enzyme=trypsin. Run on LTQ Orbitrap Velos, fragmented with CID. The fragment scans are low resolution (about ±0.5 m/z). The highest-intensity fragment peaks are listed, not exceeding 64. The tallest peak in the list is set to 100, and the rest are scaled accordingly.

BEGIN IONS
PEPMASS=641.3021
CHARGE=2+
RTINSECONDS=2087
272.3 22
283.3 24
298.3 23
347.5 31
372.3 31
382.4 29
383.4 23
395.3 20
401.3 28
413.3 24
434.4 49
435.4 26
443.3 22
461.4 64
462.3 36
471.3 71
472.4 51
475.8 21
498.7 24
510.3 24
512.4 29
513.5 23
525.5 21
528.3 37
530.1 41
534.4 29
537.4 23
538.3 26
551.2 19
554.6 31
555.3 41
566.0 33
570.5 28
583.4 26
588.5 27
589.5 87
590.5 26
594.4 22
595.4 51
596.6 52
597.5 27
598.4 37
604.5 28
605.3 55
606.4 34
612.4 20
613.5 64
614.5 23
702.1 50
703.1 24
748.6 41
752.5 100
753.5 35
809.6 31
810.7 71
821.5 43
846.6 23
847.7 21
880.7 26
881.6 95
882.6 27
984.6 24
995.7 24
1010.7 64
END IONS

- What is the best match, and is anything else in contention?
  GDVEEYQYLR(+10.01) [0.99]

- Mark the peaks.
  * 298.3 = y_2 +LR(+10.01)
* 461.4 = y_3 +Y
* 589.5 = y_4 +Q
* 752.5 = y_5 +Y
* 881.6 = y_6 +E
* 1010.7 = y_7 +E
* 272.3 = b_3 +GDV
* 401.3 = b_4 +E
* 821.5 = b_7 +EYQ
* 984.6 = b_8 +Y
* 443.3 = y_3-H2O
* 512.4 = b_5-H2O
* 590.5 = y_4 isotope
* 753.5 = y_5 isotope
* 882.6 = y_6 isotope

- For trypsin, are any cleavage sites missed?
  Missed sites: 0.

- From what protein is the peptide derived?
  Alpha,alpha-trehalose-phosphate synthase [UDP-forming] 56 kDa subunit (TPS1, Q00764), residues 332 to 341.